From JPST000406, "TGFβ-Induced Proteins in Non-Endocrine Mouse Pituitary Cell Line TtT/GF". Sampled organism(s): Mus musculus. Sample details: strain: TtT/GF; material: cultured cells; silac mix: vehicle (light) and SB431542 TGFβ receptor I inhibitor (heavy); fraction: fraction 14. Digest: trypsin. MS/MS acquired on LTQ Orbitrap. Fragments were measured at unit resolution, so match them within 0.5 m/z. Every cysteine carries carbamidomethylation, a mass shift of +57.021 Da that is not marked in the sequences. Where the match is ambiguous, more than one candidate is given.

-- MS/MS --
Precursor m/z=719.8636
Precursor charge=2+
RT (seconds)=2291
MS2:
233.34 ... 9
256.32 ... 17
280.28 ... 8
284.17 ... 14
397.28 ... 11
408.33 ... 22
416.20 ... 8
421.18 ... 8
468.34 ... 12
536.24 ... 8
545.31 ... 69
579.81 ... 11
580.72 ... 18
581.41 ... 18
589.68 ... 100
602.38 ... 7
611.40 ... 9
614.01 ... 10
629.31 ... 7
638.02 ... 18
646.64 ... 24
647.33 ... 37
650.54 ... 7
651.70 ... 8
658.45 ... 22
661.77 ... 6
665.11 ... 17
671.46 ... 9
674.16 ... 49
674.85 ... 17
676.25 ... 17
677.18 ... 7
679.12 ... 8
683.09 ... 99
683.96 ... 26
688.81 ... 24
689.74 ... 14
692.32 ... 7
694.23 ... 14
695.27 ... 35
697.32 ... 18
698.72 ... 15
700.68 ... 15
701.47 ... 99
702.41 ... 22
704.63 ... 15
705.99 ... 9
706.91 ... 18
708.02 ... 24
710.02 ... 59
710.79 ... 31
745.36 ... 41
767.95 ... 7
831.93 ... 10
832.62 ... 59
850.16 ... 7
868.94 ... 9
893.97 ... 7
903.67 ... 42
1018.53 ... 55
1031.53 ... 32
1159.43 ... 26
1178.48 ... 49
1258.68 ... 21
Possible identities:
1) FICDASSLHQVR[+6.0201]: 99%
PTMs: a heavy SILAC label on R12
Elemental formula: C55[13C]6H97N19O19S
Error: -0.3 ppm
Explained intensity: 42%
Protein: Translational activator of cytochrome c oxidase 1 (Taco1, Q8K0Z7)
Protein positions: 229-240
Taxon: Mus musculus
Precursor neutral mass: 1437.713 Da
Order not shown by the fragments: none
Peak assignments:
ion	m/z
y2	280.28
y3	408.33
y4	545.31
y5	658.45
y6	745.36
y7	832.62
y8	903.67
y9	1018.53
y10	1178.48
y10++	589.68
y11++	646.64
b3	421.18
b4	536.24
b6	694.23
b9	1031.53
b10	1159.43
b11	1258.68
b6-H2O	676.25
a2	233.34
b6-H2O M+1	677.18